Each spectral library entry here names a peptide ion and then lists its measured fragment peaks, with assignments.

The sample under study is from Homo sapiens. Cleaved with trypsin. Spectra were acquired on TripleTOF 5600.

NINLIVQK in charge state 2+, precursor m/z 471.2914
84.042 [4]
84.082 [4] [Imm-K-NH3]
86.095 [19] [Imm-L/I]
87.053 [3]
88.037 [6]
129.101 [8] [y1-H2O]
141.101 [5]
147.111 [5] [y1]
155.114 [7]
183.112 [14]
199.180 [3]
200.136 [79] [a2]
211.106 [4] [b2-NH3]
217.083 [3]
227.100 [4]
228.133 [33] [b2]
239.151 [3]
240.132 [3]
257.161 [5] [y2-H2O]
258.142 [9] [y2-NH3]
258.155 [6]
275.169 [11] [y2]
284.123 [3]
314.173 [3]
323.190 [3]
324.186 [3]
341.220 [21] [int(INL)]
342.174 [6] [b3]
345.209 [7]
351.200 [5]
374.237 [17] [y3]
384.227 [3]
419.203 [3]
440.289 [6] [int(NLIV)]
442.266 [15]
455.265 [7] [b4]
464.280 [3]
479.274 [3]
487.308 [3]
487.326 [12] [y4]
526.274 [4]
536.294 [6]
562.297 [3]
568.353 [3] [b5]
600.383 [4]
600.415 [14] [y5]
607.801 [5]
616.317 [4]
640.401 [3]
683.416 [4]
697.399 [3]
697.433 [8] [y6-NH3]
714.409 [7]
714.453 [100] [y6]
715.439 [3]
725.411 [3]
812.456 [3]
827.543 [4] [y7]
837.512 [28]
837.546 [21]
838.496 [3]
Confidence in the match: 99%